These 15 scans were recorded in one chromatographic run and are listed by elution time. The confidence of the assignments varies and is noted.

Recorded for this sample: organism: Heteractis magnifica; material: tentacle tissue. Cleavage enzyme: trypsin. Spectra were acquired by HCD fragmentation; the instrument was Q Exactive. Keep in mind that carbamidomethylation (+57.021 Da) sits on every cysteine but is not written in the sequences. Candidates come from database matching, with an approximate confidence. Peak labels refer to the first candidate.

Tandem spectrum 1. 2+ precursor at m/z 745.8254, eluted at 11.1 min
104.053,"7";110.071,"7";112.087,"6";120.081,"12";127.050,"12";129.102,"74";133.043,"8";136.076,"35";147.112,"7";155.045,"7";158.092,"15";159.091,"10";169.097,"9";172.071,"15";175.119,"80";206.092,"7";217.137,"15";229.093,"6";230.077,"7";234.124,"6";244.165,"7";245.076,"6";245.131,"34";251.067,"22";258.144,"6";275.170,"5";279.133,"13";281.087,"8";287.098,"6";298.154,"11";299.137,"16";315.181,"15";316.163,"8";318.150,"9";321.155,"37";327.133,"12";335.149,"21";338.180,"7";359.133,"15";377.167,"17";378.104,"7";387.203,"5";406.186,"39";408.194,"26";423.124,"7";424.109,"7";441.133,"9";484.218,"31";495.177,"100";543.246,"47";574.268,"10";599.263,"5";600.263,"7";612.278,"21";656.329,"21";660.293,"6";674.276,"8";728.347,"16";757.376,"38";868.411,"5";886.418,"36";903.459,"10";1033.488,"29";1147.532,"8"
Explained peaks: 175.119 y1 +R, 335.149 y2 +C, 406.186 y3 +A, 543.246 y4 +H, 656.329 y5 +L, 757.376 y6 +T, 886.418 y7 +E, 1033.488 y8 +F, 1147.532 y9 +N, 574.268 y9++, 660.293 y11++ +GN(deam), 172.071 b2 +GN, 229.093 b3 +G, 158.092 y1-NH3, 868.411 y7-H2O, 155.045 b2-NH3, 441.133 b5-NH3, 287.098 NGN(deam) internal, 110.071 imm. H, 112.087 imm. R-NH3, 120.081 imm. F, 133.043 imm. C(cam)
Hits:
- GNGN(deam)NFETLHACR (good, 95%)
Molecular formula: C60H91N21O22S
Error: -0.4 ppm
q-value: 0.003
Observed mass: 1489.636 Da

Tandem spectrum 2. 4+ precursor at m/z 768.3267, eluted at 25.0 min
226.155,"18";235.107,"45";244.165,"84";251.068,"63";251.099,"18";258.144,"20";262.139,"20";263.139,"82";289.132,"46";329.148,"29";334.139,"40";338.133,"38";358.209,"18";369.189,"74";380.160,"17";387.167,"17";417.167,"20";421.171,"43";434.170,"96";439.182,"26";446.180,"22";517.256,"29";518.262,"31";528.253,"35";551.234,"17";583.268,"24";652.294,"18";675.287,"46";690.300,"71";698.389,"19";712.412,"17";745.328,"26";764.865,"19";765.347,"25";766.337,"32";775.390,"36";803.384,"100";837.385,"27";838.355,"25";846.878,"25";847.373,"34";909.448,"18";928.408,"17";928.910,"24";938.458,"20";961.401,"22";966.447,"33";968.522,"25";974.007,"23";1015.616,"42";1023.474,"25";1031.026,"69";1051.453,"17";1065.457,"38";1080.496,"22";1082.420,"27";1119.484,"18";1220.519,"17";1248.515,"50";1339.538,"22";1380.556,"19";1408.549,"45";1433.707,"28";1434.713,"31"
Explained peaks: 765.347 y13++, 846.878 y14++ +Y, 928.408 y15++ +Y, 1051.453 y17++ +DM, 528.253 b5, 675.287 b6 +M(ox), 838.355 b7 +Y, 1082.420 b9 +ED, 258.144 y2-NH3, 1080.496 y9-H2O, 847.373 y14++ M+1, 928.910 y15++ M+1
Hits:
- RADQGM(ox)YEDMYYGNPYRGDN(deam)GWHQK as its M+2 isotope (tentative, 55%)
- RADQGM(ox)YEDMYYGN(deam)PYRGDNGWHQK as its M+2 isotope (speculative, 20%)
- RADQGM(ox)YEDMYYGNPYRGDNGWHQ(deam)K as its M+2 isotope (speculative, 5%)
Observed mass: 3069.278 Da (M+2 peak)

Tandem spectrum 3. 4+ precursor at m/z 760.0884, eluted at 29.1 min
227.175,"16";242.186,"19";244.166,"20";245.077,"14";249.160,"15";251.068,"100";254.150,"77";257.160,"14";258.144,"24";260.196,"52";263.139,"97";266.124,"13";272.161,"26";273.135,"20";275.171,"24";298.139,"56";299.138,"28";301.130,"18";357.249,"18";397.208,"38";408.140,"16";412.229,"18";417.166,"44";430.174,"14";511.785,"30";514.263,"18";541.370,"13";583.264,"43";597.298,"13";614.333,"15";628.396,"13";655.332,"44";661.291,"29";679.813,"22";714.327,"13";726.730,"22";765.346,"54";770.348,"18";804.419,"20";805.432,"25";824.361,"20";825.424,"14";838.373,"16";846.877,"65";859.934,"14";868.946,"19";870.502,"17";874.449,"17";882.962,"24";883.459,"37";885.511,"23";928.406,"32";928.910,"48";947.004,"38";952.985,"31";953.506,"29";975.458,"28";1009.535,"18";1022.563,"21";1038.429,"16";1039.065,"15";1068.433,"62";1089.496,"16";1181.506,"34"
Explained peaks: 275.171 y2 +QK, 412.229 y3 +H, 655.332 y5 +GW, 770.348 y6 +N(deam), 679.813 y11++, 765.346 y13++ +GN, 846.877 y14++ +Y, 928.406 y15++ +Y, 514.263 b5, 661.291 b6 +M(ox), 824.361 b7 +Y, 1068.433 b9 +ED, 1181.506 b10 +L, 257.160 y2-H2O, 258.144 y2-NH3, 838.373 y14-NH3++, 298.139 b3-NH3, 597.298 b6-CH4SO, 408.140 YED internal, 928.910 y15++ M+1
Hits:
- KADQAM(ox)YEDLYYGNPYRGDN(deam)GWHQK as its M+1 isotope (good, 90%)
Molecular formula: C134H186N36O44S
Observed mass: 3036.324 Da (M+1 peak)

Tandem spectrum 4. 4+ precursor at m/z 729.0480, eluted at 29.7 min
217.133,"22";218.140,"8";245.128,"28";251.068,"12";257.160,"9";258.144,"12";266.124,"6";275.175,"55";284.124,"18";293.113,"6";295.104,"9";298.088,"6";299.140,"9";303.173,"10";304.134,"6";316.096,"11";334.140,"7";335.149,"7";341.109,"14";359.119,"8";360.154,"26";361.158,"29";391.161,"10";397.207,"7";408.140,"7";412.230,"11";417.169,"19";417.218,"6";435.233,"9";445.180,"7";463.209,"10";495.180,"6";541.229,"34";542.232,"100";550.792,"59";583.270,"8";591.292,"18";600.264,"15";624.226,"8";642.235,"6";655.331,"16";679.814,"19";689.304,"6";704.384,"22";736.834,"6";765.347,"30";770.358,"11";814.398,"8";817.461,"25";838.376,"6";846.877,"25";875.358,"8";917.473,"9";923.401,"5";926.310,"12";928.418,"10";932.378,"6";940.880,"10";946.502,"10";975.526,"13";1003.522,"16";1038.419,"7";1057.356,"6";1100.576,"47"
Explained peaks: 275.175 y2 +QK, 412.230 y3 +H, 655.331 y5 +GW, 770.358 y6 +N(deam), 679.814 y11++, 736.834 y12++ +N, 765.347 y13++ +G, 846.877 y14++ +Y, 928.418 y15++ +Y, 926.310 b8, 1057.356 b9 +M, 257.160 y2-H2O, 258.144 y2-NH3, 408.140 YED internal
Hits:
- ADQGM(ox)YEDMYYGNPYRGDN(deam)GWHQK as its M+1 isotope (tentative, 60%)
Observed mass: 2912.163 Da (M+1 peak)

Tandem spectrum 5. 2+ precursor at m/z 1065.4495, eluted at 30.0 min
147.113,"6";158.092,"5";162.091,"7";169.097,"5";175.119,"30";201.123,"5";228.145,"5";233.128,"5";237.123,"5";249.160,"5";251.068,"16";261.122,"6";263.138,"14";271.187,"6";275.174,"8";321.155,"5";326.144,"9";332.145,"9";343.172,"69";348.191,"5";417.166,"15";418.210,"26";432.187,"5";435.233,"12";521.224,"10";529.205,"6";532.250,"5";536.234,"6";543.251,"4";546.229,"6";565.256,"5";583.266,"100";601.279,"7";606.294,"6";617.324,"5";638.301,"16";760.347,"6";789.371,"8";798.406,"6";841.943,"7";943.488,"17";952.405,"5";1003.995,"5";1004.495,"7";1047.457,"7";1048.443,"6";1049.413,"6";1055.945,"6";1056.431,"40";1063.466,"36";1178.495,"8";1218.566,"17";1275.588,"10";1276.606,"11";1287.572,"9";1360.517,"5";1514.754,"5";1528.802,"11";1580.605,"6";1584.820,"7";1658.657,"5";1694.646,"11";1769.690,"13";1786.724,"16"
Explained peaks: 175.119 y1 +R, 435.233 y3 +PY, 606.294 y5 +GN, 1063.466 y8 +MYY, 1178.495 y9 +D, 1658.657 y13, 1786.724 y14 +Q, 228.145 b2 +RA, 343.172 b3 +D, 1360.517 b11, 1580.605 b13 +YG, 1694.646 b14 +N, 158.092 y1-NH3, 321.155 y2-NH3, 418.210 y3-NH3, 532.250 y4-NH3, 1769.690 y14-NH3, 326.144 b3-NH3, 1049.413 b9-NH3, 1055.945 prec-H2O++, 1056.431 prec-NH3++, 233.128 PY-CO internal, 261.122 PY internal, 432.187 YGNP internal
Hits:
- RADQGMYEDMYYGNPYR as its M+1 isotope (firm, 99%)
Molecular formula: C92H129N25O30S2
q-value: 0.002
Observed mass: 2128.884 Da (M+1 peak)

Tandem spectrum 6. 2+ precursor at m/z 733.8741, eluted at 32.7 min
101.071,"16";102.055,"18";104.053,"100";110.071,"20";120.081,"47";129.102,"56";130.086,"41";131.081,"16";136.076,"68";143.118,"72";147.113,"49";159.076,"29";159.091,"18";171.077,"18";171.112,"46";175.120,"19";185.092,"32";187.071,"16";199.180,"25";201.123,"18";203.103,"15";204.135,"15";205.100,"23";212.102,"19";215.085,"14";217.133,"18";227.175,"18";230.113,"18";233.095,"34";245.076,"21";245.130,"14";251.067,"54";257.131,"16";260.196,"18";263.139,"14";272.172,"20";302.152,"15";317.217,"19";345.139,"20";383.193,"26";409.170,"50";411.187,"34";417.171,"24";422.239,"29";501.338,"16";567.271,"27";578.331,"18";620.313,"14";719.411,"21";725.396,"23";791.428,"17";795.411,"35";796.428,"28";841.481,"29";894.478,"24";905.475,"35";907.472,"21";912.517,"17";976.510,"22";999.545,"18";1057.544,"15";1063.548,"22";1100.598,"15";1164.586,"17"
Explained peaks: 147.113 y1 +K, 260.196 y2 +I, 501.338 y4 +LQ, 719.411 y6 +AM(ox), 905.475 y8 +GE, 976.510 y9 +A, 1063.548 y10 +S, 1164.586 y11 +T, 171.112 b2 +GI, 302.152 b3 +M, 129.102 y1-H2O, 130.086 y1-NH3, 841.481 y8-CH4SO, 912.517 y9-CH4SO, 999.545 y10-CH4SO, 1100.598 y11-CH4SO, 143.118 a2, 345.139 SAGE internal, 101.071 imm. Q, 102.055 imm. E, 104.053 imm. M
Hits:
- GIMTSAGEAM(ox)LQIK as its M+1 isotope (firm, 99%)
Molecular formula: C61H108N16O21S2
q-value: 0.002
Observed mass: 1465.734 Da (M+1 peak)

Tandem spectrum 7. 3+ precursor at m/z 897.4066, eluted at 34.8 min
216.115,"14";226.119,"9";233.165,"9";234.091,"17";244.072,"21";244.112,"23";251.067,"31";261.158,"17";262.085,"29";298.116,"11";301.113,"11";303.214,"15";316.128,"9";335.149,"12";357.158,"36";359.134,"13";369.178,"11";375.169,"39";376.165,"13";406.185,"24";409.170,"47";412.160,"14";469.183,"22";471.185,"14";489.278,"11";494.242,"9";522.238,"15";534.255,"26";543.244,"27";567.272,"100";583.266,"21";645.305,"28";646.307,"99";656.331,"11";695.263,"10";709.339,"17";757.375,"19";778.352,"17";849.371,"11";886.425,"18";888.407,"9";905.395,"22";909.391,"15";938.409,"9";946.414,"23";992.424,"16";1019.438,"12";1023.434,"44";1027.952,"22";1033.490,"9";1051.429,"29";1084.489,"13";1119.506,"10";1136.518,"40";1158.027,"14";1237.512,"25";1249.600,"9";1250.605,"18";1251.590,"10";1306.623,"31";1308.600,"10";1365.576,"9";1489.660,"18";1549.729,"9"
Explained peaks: 335.149 y2 +CR, 406.185 y3 +A, 543.244 y4 +H, 656.331 y5 +L, 757.375 y6 +T, 886.425 y7 +E, 1033.490 y8 +F, 1489.660 y13, 946.414 y17++, 1027.952 y18++ +Y, 1084.489 y19++ +L, 1158.027 y20++ +F, 262.085 b2 +CT, 375.169 b3 +L, 522.238 b4 +F, 909.391 y16-NH3++, 1019.438 y18-NH3++, 244.072 b2-H2O, 357.158 b3-H2O, 234.091 a2, 494.242 a4
Hits:
- CTLFLYGGCKGNGNNFETLHACR as its M+1 isotope (firm, 99%)
Molecular formula: C114H173N35O35S3
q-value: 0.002
Observed mass: 2689.198 Da (M+1 peak)

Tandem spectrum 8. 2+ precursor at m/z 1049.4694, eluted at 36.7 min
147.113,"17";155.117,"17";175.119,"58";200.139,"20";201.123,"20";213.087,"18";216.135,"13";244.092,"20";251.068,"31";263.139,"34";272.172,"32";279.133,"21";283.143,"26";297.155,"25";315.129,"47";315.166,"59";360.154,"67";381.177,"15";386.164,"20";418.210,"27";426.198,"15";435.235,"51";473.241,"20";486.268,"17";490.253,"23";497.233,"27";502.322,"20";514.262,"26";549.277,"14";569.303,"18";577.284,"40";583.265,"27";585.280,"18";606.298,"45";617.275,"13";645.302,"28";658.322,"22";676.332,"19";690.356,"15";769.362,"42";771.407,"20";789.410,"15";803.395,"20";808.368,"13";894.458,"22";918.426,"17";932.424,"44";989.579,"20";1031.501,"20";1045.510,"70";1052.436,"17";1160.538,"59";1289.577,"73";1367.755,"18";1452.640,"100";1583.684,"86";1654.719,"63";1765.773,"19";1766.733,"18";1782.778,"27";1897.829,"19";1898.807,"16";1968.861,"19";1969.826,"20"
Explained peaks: 175.119 y1 +R, 435.235 y3 +PY, 549.277 y4 +N, 606.298 y5 +G, 769.362 y6 +Y, 932.424 y7 +Y, 1045.510 y8 +L, 1160.538 y9 +D, 1289.577 y10 +E, 1452.640 y11 +Y, 1583.684 y12 +M, 1654.719 y13 +A, 1782.778 y14 +Q, 200.139 b2 +KA, 315.166 b3 +D, 514.262 b5 +QA, 645.302 b6 +M, 808.368 b7 +Y, 1052.436 b9 +ED, 583.265 b10++ +L, 418.210 y3-NH3, 297.155 b3-H2O, 426.198 b4-NH3, 497.233 b5-NH3, 486.268 a5, 244.092 DQ internal, 315.129 ADQ internal, 386.164 ADQA internal
Hits:
- KADQAMYEDLYYGNPYR as its M+1 isotope (good, 90%)
Molecular formula: C94H133N23O30S
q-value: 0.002
Observed mass: 2096.924 Da (M+1 peak)

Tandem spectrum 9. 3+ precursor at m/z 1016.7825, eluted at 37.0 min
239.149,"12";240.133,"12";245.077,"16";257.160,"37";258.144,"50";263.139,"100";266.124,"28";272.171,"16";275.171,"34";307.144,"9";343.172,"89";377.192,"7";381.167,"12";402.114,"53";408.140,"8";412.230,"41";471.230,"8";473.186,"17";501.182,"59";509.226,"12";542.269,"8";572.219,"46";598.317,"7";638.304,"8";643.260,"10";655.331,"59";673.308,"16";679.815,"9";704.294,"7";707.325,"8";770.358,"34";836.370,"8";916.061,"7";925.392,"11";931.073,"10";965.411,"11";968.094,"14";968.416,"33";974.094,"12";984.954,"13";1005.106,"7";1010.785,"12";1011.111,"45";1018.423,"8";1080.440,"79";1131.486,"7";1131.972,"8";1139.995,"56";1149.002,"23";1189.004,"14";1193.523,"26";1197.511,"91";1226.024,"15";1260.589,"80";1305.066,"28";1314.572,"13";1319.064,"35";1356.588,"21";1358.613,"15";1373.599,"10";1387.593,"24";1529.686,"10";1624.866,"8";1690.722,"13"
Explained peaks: 275.171 y2 +QK, 412.230 y3 +H, 655.331 y5 +GW, 770.358 y6 +N(deam), 1358.613 y11, 679.815 y11++, 1529.686 y13 +GN, 984.954 y16++ +LYY, 343.172 b3 +RAD, 471.230 b4 +Q, 542.269 b5 +A, 673.308 b6 +M, 836.370 b7 +Y, 965.411 b8 +E, 1080.440 b9 +D, 1193.523 b10 +L, 1356.588 b11 +Y, 1690.722 b14 +YGN, 1139.995 b19++, 1197.511 b20++ +N(deam), 1226.024 b21++ +G, 1319.064 b22++ +W, 1387.593 b23++ +H, 257.160 y2-H2O, 258.144 y2-NH3, 638.304 y5-NH3, 1131.486 b19-NH3++, 1189.004 b20-NH3++, 1010.785 prec-H2O+++, 1011.111 prec-NH3+++, 245.077 ED internal, 266.124 HQ internal, 377.192 YRG internal, 381.167 GWH internal, 408.140 YED internal, 509.226 GWHQ internal
Hits:
- RADQAMYEDLYYGNPYRGDN(deam)GWHQK (firm, 99%)
Molecular formula: C134H186N38O43S
Error: +0.0 ppm
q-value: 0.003
Observed mass: 3047.326 Da

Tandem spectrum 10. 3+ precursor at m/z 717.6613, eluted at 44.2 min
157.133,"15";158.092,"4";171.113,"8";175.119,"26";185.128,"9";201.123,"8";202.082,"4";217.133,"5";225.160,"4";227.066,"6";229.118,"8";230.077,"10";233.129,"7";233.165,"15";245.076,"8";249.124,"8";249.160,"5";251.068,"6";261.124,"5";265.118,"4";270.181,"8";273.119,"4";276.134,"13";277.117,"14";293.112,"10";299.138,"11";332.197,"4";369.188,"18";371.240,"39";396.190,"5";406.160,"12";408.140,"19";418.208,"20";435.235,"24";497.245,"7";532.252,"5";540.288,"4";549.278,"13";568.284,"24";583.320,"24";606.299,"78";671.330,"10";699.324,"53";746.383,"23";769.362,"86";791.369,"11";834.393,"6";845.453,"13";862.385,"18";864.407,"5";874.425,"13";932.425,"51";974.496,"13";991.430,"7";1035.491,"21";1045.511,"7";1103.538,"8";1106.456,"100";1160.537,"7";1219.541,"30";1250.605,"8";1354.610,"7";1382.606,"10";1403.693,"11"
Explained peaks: 175.119 y1 +R, 435.235 y3 +PY, 549.278 y4 +N, 606.299 y5 +G, 769.362 y6 +Y, 932.425 y7 +Y, 1045.511 y8 +L, 1160.537 y9 +D, 369.188 b3 +(+26)-RAD, 497.245 b4 +Q, 249.124 b4++, 568.284 b5 +A, 699.324 b6 +M, 862.385 b7 +Y, 991.430 b8 +E, 1106.456 b9 +D, 1219.541 b10 +L, 1382.606 b11 +Y, 158.092 y1-NH3, 418.208 y3-NH3, 532.252 y4-NH3, 276.134 b5-NH3++, 540.288 a5, 671.330 a6, 834.393 a7, 1354.610 a11, 201.123 DL-CO internal, 227.066 ED-H2O internal, 229.118 DL internal, 233.129 PY-CO internal, 245.076 ED internal, 261.124 PY internal, 265.118 YE-CO internal, 293.112 YE internal, 408.140 YED internal
Hits:
- (+26)-RADQAMYEDLYYGNPYR (fair, 75%)
Observed mass: 2149.962 Da

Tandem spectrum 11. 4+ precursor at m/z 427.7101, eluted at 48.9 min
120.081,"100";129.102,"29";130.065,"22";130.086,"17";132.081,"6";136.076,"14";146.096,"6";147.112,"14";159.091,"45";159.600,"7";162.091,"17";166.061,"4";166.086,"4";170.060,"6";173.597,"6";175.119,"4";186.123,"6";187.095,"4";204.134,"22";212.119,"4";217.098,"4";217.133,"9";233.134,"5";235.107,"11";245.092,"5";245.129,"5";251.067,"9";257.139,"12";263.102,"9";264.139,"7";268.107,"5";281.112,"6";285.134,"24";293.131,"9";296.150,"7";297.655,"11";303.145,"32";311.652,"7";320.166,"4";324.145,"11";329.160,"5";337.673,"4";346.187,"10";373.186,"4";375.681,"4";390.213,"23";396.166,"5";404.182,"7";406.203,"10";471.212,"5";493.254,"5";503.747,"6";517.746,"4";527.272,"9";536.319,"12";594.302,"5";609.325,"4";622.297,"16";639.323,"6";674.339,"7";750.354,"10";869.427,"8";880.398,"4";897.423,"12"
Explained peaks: 147.112 y1 +K, 204.134 y2 +G, 390.213 y3 +W, 527.272 y4 +H, 264.139 y4++, 674.339 y5 +F, 337.673 y5++, 406.203 y6++ +H, 346.187 b2 +(+26)-YR, 173.597 b2++, 493.254 b3 +F, 622.297 b4 +E, 311.652 b4++, 750.354 b5 +Q, 375.681 b5++, 897.423 b6 +F, 517.746 b7++ +H, 129.102 y1-H2O, 130.086 y1-NH3, 186.123 y2-H2O, 373.186 y3-NH3, 187.095 y3-NH3++, 329.160 b2-NH3, 880.398 b6-NH3, 162.091 a1, 594.302 a4, 869.427 a6, 257.139 FH-CO internal, 285.134 FH internal, 296.150 HW-CO internal, 324.145 HW internal, 471.212 FHW internal, 120.081 imm. F, 136.076 imm. Y, 159.091 imm. W
Hits:
- (+26)-YRFEQFHFHWGK (good, 85%)
Error: +0.4 ppm
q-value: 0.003
Observed mass: 1706.811 Da

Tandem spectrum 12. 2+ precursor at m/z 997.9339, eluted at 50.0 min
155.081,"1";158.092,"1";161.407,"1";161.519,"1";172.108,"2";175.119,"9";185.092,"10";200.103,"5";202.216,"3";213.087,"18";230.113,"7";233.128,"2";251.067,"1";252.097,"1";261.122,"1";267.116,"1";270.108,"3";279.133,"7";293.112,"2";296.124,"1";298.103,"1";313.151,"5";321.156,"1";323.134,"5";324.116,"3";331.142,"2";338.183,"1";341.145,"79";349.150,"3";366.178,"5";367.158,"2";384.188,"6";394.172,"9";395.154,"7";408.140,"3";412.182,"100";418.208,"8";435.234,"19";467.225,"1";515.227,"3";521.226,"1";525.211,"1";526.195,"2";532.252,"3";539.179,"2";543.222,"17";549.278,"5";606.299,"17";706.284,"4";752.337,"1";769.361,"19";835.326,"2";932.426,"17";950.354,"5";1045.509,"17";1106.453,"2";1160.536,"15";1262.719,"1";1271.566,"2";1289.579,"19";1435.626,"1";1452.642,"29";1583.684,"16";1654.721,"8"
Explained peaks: 175.119 y1 +R, 338.183 y2 +Y, 435.234 y3 +P, 549.278 y4 +N, 606.299 y5 +G, 769.361 y6 +Y, 932.426 y7 +Y, 1045.509 y8 +L, 1160.536 y9 +D, 1289.579 y10 +E, 1452.642 y11 +Y, 1583.684 y12 +M, 1654.721 y13 +A, 213.087 b2 +(+26)-AD, 341.145 b3 +Q, 412.182 b4 +A, 543.222 b5 +M, 706.284 b6 +Y, 835.326 b7 +E, 950.354 b8 +D, 158.092 y1-NH3, 321.156 y2-NH3, 418.208 y3-NH3, 532.252 y4-NH3, 752.337 y6-NH3, 1271.566 y10-H2O, 1435.626 y11-NH3, 323.134 b3-H2O, 324.116 b3-NH3, 394.172 b4-H2O, 395.154 b4-NH3, 525.211 b5-H2O, 526.195 b5-NH3, 185.092 a2, 313.151 a3, 384.188 a4, 515.227 a5, 172.108 QA-CO internal, 200.103 QA internal, 233.128 PY-CO internal, 261.122 PY internal, 293.112 YE internal, 331.142 QAM internal, 408.140 YED internal, 521.226 YEDL internal, 539.179 MYED internal
Hits:
- (+26)-ADQAMYEDLYYGNPYR (fair, 80%)
Observed mass: 1993.853 Da

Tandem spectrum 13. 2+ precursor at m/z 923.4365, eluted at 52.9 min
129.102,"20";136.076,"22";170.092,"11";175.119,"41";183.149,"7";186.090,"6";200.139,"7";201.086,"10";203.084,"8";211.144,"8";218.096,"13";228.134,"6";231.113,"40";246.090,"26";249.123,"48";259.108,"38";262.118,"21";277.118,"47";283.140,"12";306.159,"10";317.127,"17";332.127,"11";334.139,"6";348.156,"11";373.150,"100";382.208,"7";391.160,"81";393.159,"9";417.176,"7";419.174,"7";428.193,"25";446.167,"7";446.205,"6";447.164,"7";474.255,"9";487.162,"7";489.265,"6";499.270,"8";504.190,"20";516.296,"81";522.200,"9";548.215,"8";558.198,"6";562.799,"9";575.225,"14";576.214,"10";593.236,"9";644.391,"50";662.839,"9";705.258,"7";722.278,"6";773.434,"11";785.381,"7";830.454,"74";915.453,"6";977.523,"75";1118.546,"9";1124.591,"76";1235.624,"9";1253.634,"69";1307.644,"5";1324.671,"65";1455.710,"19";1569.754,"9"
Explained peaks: none made
Hits: none found
Observed mass: 1844.858 Da

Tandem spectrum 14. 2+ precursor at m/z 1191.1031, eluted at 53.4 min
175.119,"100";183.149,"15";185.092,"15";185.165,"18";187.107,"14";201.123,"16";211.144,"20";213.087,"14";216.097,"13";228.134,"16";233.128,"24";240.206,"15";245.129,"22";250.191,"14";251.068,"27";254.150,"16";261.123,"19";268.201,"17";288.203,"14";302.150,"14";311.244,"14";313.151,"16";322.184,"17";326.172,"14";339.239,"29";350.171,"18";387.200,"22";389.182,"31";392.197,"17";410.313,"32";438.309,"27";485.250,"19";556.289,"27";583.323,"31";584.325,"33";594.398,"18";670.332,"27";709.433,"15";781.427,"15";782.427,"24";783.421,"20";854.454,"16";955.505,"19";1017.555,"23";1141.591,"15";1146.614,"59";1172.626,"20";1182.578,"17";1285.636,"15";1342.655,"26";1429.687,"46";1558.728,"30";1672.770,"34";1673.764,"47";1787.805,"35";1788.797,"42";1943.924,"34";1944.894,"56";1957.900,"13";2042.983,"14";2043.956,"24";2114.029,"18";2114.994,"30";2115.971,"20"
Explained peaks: 175.119 y1 +R, 322.184 y2 +F, 485.250 y3 +Y, 556.289 y4 +A, 670.332 y5 +N, 783.421 y6 +L, 854.454 y7 +A, 955.505 y8 +T, 1141.591 y9 +W, 1285.636 y11 +GS, 1342.655 y12 +G, 1429.687 y13 +S, 1558.728 y14 +E, 1672.770 y15 +N, 1787.805 y16 +D, 1943.924 y18 +GV, 2042.983 y19 +V, 2114.029 y20 +A, 268.201 b2 +(+26)-KI, 339.239 b3 +A, 438.309 b4 +V, 594.398 b6 +GV, 709.433 b7 +D, 250.191 b2-H2O, 240.206 a2, 311.244 a3, 410.313 a4, 1182.578 prec-NH3++, 228.134 LN internal, 1673.764 y15 M+1, 1788.797 y16 M+1
Hits:
- (+26)-KIAVGVDNESGGSWTALNAYFR (good, 85%)
Error: +4.4 ppm
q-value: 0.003
Observed mass: 2380.192 Da

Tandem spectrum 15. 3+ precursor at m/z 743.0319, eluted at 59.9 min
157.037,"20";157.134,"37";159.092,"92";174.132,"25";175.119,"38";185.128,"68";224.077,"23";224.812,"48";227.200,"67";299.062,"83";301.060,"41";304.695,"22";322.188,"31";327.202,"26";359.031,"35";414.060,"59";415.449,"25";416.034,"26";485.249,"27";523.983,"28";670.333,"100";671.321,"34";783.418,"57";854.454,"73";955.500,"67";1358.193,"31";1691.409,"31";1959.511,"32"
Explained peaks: 175.119 y1 +R, 322.188 y2 +F, 485.249 y3 +Y, 670.333 y5 +NA, 783.418 y6 +L, 854.454 y7 +A, 955.500 y8 +T, 185.128 b2 +IA, 157.134 a2, 327.202 AVGV internal, 159.092 imm. W
Hits:
- IAVGVDNESGGSWTALNAYFR (good, 90%)
Molecular formula: C99H147N27O32
Error: +1.5 ppm
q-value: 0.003
Observed mass: 2226.074 Da